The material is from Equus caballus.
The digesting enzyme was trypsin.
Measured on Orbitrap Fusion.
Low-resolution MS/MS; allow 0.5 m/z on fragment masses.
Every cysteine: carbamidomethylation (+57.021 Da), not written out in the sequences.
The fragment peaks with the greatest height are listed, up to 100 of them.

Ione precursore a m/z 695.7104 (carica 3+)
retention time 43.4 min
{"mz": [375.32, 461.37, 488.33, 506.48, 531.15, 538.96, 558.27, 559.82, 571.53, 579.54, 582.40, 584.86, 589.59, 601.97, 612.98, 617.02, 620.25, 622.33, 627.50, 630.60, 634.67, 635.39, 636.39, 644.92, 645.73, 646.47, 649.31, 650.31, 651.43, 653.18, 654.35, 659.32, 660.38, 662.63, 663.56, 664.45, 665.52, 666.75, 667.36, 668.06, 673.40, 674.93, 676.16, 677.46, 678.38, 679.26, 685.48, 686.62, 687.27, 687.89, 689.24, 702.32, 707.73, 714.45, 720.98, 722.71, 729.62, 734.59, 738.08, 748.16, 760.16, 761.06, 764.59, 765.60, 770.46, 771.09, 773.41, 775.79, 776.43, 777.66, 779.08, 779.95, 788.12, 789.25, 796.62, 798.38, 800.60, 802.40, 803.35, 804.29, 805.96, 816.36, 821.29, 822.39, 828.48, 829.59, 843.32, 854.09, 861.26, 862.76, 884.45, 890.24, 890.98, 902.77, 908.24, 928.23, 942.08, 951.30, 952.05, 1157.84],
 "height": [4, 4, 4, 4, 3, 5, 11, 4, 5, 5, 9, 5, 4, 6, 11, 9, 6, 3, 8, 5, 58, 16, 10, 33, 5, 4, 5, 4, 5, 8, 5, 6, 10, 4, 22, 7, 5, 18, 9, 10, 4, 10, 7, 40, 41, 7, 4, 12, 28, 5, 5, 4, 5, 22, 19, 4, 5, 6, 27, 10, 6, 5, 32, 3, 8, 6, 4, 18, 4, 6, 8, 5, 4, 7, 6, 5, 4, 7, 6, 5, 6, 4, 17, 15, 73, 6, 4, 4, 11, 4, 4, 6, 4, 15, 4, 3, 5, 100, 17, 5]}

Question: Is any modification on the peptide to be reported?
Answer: None to report.

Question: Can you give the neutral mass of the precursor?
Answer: The m/z less the proton mass (1.00728), all multiplied by 3, is 2084.109 Da.

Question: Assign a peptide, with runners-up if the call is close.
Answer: {"SPPYISSPVPFLGHAIAFGK": 0.99}

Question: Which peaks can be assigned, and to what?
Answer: 558.27 -> b5+, 634.67 -> y18+++ or b12-H2O++, 666.75 -> y19+++, 677.46 -> y13++, 714.45 -> b7-H2O+, 720.98 -> y14++, 764.59 -> y15++, 775.79 -> b15++, 821.29 -> y16++, 902.77 -> y17++, 951.30 -> y18++